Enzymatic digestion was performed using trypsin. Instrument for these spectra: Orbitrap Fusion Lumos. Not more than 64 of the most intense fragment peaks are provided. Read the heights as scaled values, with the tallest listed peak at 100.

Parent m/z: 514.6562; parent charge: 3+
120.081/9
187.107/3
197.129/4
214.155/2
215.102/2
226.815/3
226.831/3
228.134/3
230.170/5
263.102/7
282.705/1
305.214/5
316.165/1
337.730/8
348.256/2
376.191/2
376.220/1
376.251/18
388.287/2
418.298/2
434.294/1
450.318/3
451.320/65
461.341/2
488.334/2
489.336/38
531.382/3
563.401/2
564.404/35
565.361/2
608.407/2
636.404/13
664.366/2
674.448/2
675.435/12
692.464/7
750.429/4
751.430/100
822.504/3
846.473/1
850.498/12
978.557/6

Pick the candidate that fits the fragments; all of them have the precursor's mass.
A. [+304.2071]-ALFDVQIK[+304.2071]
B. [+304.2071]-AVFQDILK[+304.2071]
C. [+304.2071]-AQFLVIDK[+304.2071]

[+304.2071]-ALFDVQIK[+304.2071] (A). Counting the matched b and y ions gives 10 for A, 5 for B and 2 for C.

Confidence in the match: 0.99
Peak labels:
y1	451.320
y2	564.404
y2^2	282.705
y3	692.464
b1	376.251
b2	489.336
b3	636.404
b4	751.430
b5	850.498
b6	978.557
y1-NH3	434.294
y3-H2O	674.448
y3-NH3	675.435
a1	348.256
a2	461.341
a3	608.407
a5	822.504
DV-CO internal	187.107
DV internal	215.102
VQ internal	228.134
FD internal	263.102
imm F	120.081
intact tag	305.214